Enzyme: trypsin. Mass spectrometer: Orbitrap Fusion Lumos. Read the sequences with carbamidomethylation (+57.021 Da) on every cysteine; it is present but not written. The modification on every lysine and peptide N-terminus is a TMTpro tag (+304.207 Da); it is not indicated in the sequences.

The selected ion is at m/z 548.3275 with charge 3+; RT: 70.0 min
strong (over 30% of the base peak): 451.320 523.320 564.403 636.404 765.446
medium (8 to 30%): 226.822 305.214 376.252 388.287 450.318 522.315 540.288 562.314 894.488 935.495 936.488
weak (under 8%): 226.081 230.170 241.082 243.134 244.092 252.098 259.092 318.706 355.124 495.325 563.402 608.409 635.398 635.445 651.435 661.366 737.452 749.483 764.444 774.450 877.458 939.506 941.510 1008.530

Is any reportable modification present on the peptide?
The answer is no.

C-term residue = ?
Lysine (K)

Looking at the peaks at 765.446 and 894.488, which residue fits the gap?
A difference of 129.042 is observed; it matches glutamate (E), residue mass 129.043.

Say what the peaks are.
* 226.081 = internal EN-H2O
* 241.082 = internal EE-H2O
* 243.134 = internal IE
* 244.092 = internal EN
* 259.092 = internal EE
* 305.214 = whole tag
* 376.252 = b1
* 451.320 = y1
* 495.325 = a2
* 523.320 = b2
* 564.403 = y2
* 608.409 = a3
* 635.445 = y3
* 636.404 = b3
* 737.452 = a4
* 749.483 = y4
* 765.446 = b4
* 894.488 = b5
* 1008.530 = b6

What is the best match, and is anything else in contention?
AFIEENALK
Match confidence: very strong

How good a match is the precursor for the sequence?
Theoretical m/z 548.3268; mass error +1.2 ppm.

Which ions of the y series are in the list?
y1, y2, y3 and y4.

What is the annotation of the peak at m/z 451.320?
m/z 451.320, ion y1, the last residue (K), charge 1+.

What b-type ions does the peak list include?
b1, b2, b3, b4, b5 and b6.